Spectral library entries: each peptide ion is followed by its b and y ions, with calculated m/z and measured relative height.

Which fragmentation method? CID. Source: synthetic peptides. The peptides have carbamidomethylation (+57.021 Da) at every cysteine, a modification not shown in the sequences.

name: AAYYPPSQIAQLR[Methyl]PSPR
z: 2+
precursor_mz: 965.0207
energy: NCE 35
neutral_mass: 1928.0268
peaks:
[306.145,9] "b3"
[456.257,31] "y4"
[469.208,2] "b4"
[469.780,2] "y8++"
[526.322,1] "y9++"
[566.261,8] "b5"
[590.352,2] "y10++"
[626.373,2] "y5"
[633.867,2] "y11++"
[663.314,1] "b6"
[682.394,4] "y12++"
[730.920,100] "y13++"
[737.396,1] "b13++"
[739.457,3] "y6"
[812.452,26] "y14++"
[829.438,2] "b15++"
[867.516,5] "y7"
[878.404,13] "b8"
[893.984,21] "y15++"
[929.502,10] "y16++"
[938.553,6] "y8"
[991.488,8] "b9"
[1051.637,4] "y9"
[1062.526,2] "b10"
[1179.696,3] "y10"
[1190.584,4] "b11"
[1266.728,3] "y11"
[1303.668,14] "b12"
[1363.781,14] "y12"
[1460.833,30] "y13"
[1473.785,23] "b13"
[1623.897,1] "y14"
[1657.870,2] "b15"
[1754.922,2] "b16"

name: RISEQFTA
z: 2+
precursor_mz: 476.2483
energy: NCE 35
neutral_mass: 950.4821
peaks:
[191.103,11] "y2"
[243.637,3] "b4++"
[338.171,6] "y3"
[357.224,4] "b3"
[381.201,3] "b6++"
[431.725,100] "b7++"
[466.230,4] "y4"
[486.267,3] "b4"
[614.326,6] "b5"
[761.394,20] "b6"
[862.442,3] "b7"

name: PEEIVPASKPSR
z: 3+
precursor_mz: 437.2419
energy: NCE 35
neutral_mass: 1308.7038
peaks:
[131.579,2] "y2++"
[175.119,4] "y1"
[180.106,2] "y3++"
[227.103,32] "b2"
[244.153,12] "y4++"
[262.151,1] "y2"
[287.669,7] "y5++"
[323.188,3] "y6++"
[356.145,21] "b3"
[359.204,58] "y3"
[371.714,81] "y7++"
[421.248,44] "y8++"
[469.229,20] "b4"
[476.261,1] "b9++"
[477.790,24] "y9++"
[487.299,8] "y4"
[524.787,2] "b10++"
[542.311,100] "y10++"
[568.298,38] "b5"
[574.331,24] "y5"
[606.833,45] "y11++"
[645.368,9] "y6"
[665.350,1] "b6"
[736.388,6] "b7"
[742.421,57] "y7"
[823.420,4] "b8"
[841.489,3] "y8"

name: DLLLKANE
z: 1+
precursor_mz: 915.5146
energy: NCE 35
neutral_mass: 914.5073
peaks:
[342.202,22] "b3"
[455.286,24] "b4"
[461.235,15] "y4"
[574.320,13] "y5"
[583.381,7] "b5"
[654.419,43] "b6"
[687.404,10] "y6"
[768.461,100] "b7"
[800.488,17] "y7"

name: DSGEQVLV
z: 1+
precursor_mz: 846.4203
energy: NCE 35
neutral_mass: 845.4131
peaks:
[389.130,2] "b4"
[458.297,2] "y4"
[517.189,5] "b5"
[616.257,59] "b6"
[729.341,100] "b7"
[731.393,1] "y7"

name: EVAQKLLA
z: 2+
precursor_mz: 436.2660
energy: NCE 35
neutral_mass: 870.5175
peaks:
[203.139,27] "y2"
[229.118,12] "b2"
[286.692,3] "y5++"
[300.155,3] "b3"
[316.223,6] "y3"
[322.211,30] "y6++"
[371.745,24] "y7++"
[391.742,61] "b7++"
[428.214,100] "b4"
[444.318,41] "y4"
[556.309,2] "b5"
[572.377,17] "y5"
[643.414,38] "y6"
[669.393,15] "b6"
[742.482,3] "y7"
[782.477,11] "b7"

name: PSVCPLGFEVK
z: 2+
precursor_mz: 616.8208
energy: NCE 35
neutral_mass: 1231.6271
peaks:
[185.092,3] "b2"
[246.181,7] "y2"
[284.160,7] "b3"
[375.224,3] "y3"
[395.229,1] "y7++"
[444.191,14] "b4"
[475.244,6] "y8++"
[522.292,3] "y4"
[524.778,3] "y9++"
[541.244,1] "b5"
[579.314,14] "y5"
[654.328,4] "b6"
[692.398,4] "y6"
[711.349,2] "b7"
[789.451,100] "y7"
[858.418,4] "b8"
[949.481,53] "y8"
[987.460,16] "b9"
[1048.550,27] "y9"
[1086.529,6] "b10"
[1135.582,15] "y10"

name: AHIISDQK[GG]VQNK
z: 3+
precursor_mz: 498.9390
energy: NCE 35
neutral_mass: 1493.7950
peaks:
[147.113,1] "y1"
[209.103,38] "b2"
[244.645,7] "y4++"
[261.156,19] "y2"
[319.169,2] "b6++"
[322.187,34] "b3"
[365.714,21] "y5++"
[383.198,2] "b7++"
[389.214,25] "y3"
[429.743,24] "y6++"
[435.271,22] "b4"
[487.257,8] "y7++"
[488.283,64] "y4"
[504.267,33] "b8++"
[522.303,14] "b5"
[530.773,17] "y8++"
[553.801,21] "b9++"
[587.315,55] "y9++"
[617.831,12] "b10++"
[637.330,37] "b6"
[643.857,100] "y10++"
[674.852,7] "b11++"
[712.386,2] "y11++"
[730.421,17] "y5"
[765.389,22] "b7"
[858.479,2] "y6"
[973.506,1] "y7"
[1007.527,1] "b8"
[1060.538,4] "y8"
[1106.595,1] "b9"

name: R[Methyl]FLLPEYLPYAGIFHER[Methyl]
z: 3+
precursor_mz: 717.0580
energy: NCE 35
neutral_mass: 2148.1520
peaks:
[301.656,1] "y4++"
[318.192,3] "b2"
[358.198,1] "y5++"
[386.709,3] "y6++"
[422.227,5] "y7++"
[455.236,6] "y3"
[467.263,12] "b7++"
[503.759,3] "y8++"
[523.805,7] "b8++"
[544.361,8] "b4"
[552.285,100] "y9++"
[572.332,7] "b9++"
[602.305,17] "y4"
[608.827,7] "y10++"
[641.413,1] "b5"
[653.863,6] "b10++"
[689.382,10] "b11++"
[690.359,5] "y11++"
[770.456,23] "b6"
[772.410,33] "y6"
[774.435,4] "b13++"
[803.407,2] "y13++"
[843.447,14] "y7"
[847.969,2] "b14++"
[916.498,5] "b15++"
[933.519,31] "b7"
[981.020,6] "b16++"
[1006.510,8] "y8"
[1046.603,61] "b8"
[1103.563,54] "y9"
[1306.719,1] "b10"

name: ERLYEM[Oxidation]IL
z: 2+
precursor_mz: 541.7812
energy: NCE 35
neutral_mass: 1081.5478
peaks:
[245.186,8] "y2"
[281.653,2] "b4++"
[286.151,2] "b2"
[392.221,6] "y3"
[399.235,2] "b3"
[419.692,12] "b6++"
[476.234,100] "b7++"
[521.264,6] "y4"
[562.298,6] "b4"
[684.327,1] "y5"
[691.341,6] "b5"
[797.411,3] "y6"
[838.376,28] "b6"
[951.460,23] "b7"
[953.512,2] "y7"